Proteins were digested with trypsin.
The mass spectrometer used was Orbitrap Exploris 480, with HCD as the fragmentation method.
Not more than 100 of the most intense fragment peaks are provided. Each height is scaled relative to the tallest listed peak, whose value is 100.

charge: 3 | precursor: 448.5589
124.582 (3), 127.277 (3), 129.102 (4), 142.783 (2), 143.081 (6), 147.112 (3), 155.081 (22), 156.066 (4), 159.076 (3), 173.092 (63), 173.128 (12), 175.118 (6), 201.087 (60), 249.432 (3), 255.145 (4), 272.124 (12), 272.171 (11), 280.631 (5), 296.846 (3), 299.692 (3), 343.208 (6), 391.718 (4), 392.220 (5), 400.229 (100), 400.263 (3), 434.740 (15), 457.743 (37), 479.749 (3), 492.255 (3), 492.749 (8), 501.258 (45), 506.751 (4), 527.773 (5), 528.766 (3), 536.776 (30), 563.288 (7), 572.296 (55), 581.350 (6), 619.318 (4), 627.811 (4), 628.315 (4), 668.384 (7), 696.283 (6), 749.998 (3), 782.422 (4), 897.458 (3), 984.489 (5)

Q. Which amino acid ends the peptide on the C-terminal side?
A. R (arginine).

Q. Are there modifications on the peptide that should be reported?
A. Yes; deamidation on N6.

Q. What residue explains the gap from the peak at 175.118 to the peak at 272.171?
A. Gap 97.053: proline (P), residue mass 97.053.

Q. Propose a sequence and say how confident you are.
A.
1. AEAASN(+0.98)NSGLRPR	98%

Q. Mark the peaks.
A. 143.081 is int. AA | 159.076 is int. AS | 173.092 is a2 | 175.118 is y1 | 201.087 is b2 | 255.145 is y2-NH3 | 272.124 is b3 | 272.171 is y2 | 299.692 is y5++ | 343.208 is y6++ | 391.718 is y7-NH3++ | 400.229 is y7++ | 457.743 is y8++ | 492.255 is y9-H2O++ | 492.749 is y9-NH3++ | 501.258 is y9++ | 527.773 is y10-H2O++ | 536.776 is y10++ | 563.288 is y11-H2O++ | 572.296 is y11++ | 581.350 is y5-NH3 | 627.811 is y12-H2O++ | 628.315 is y12-H2O++ isotope | 668.384 is y6-NH3 | 782.422 is y7-NH3 | 897.458 is y8-NH3 | 984.489 is y9-NH3

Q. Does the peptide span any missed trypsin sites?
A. None.

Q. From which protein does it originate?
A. Mannosylglycerate hydrolase MGH1-like glycoside hydrolase domain-containing protein (AXG93_203s1060, A0A176VKA5), residues 271 to 283.

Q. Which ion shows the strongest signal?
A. m/z 400.229 = y7++; the last 7 residues (NSGLRPR), charge 2+.

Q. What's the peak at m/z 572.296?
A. The peak at m/z 572.296 is y11++: the last 11 residues (AASNNSGLRPR), charge 2+.